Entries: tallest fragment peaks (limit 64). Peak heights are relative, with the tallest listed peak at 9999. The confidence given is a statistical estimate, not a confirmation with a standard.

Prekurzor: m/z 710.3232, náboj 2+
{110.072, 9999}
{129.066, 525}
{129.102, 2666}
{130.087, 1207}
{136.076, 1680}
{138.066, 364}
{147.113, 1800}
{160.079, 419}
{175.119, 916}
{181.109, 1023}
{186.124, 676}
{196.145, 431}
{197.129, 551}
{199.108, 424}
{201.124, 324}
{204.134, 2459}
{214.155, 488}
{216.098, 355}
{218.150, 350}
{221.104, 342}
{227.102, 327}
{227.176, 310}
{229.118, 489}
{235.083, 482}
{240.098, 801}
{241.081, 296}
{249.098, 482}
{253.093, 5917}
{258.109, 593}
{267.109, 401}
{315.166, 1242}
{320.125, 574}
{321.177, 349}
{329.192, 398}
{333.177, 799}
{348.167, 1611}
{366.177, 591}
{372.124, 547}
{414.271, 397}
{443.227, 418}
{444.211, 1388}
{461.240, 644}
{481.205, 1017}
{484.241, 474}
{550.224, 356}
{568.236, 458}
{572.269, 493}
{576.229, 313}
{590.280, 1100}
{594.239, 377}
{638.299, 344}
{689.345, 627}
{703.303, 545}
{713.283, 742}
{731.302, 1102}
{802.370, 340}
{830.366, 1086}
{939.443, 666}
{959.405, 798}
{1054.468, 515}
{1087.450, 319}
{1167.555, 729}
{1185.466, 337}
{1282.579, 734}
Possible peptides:
  HDLN[+0.9840]SYVEQEGK (secure)
Modified residues: deamidation on N4 | Precursor mass error: +0.3 ppm | Matched intensity: 79% | Bond coverage: 11 of 11 | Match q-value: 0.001 | Measured neutral mass: 1418.632 Da
Peak annotations: {"imm(H)": 110.072, "b2": 253.093, "y1-H2O": 129.102, "y2": 204.134, "y1": 147.113, "imm(Y)": 136.076, "b3-H2O": 348.167, "y4-NH3": 444.211, "y3-H2O": 315.166, "y1-NH3": 130.087, "b6": 731.302, "y5": 590.280, "b7": 830.366, "b4": 481.205, "int. EQ-H2O": 240.098, "y3": 333.177, "b8": 959.405, "b6-H2O": 713.283, "y11": 1282.579, "y10": 1167.555, "y2-H2O": 186.124, "y8": 939.443, "y4": 461.240, "y6": 689.345, "int. EQ": 258.109, "b3": 366.177, "a6": 703.303, "y9": 1054.468, "y5-H2O": 572.269, "int. DL": 229.118, "b2-H2O": 235.083, "b5": 568.236, "y4-H2O": 443.227, "b5-H2O": 550.224, "a7": 802.370, "int. DL-CO": 201.124}

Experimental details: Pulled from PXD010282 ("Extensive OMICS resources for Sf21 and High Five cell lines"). Species in the dataset: Spodoptera frugiperda and Trichoplusia ni. Conditions of this sample: strain: Sf21; material: cells; extract: tryptic peptides, high pH reversed-phase prefractionated; method: MaxQuant Andromeda peak list, HCD FTMS. Protein cleavage by trypsin. Charge deconvolution was applied to those fragments whose charge was readable.